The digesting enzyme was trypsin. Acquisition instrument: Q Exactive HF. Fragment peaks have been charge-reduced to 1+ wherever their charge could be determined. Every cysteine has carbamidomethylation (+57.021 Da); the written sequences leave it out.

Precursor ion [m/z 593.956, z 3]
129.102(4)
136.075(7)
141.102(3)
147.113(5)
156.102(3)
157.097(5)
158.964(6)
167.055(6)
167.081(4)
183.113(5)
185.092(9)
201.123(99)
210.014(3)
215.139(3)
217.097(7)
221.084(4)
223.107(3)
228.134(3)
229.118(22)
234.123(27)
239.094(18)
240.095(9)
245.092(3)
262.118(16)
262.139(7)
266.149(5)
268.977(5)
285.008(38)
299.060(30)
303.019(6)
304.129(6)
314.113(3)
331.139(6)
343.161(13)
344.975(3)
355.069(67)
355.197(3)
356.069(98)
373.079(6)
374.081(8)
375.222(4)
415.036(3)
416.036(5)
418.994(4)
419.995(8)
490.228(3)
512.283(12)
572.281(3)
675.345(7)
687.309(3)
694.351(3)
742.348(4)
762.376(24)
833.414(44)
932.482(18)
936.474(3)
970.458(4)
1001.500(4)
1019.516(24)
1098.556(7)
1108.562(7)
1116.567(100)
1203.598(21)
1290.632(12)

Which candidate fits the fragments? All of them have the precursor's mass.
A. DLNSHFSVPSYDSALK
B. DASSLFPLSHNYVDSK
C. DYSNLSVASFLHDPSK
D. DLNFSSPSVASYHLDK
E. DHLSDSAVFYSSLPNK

Option D. The b and y ion matches total 3 for A, 1 for B, 2 for C, 15 for D and 1 for E.

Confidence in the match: confident, 99%
Interpreted peaks: 1116.57 = y10 | 201.12 = a2 | 833.41 = y7 | 234.12 = internal NF-28 | 1019.52 = y9 | 762.38 = y6 | 229.12 = b2 | 1203.60 = y11 | 932.48 = y8 | 262.12 = internal NF | 343.16 = b3 | 1290.63 = y12 | 512.28 = y4 | 185.09 = internal SP | 675.35 = y5 | 1098.56 = y10-18 | 136.08 = Imm-Y | 262.14 = y2 | 147.11 = y1 | 157.10 = internal SP-28 | 375.22 = y3 | 167.08 = internal SP-18 | 1001.50 = y9-18 | 129.10 = y1-18 | 490.23 = b4 | 228.13 = internal LN | 355.20 = internal PSVA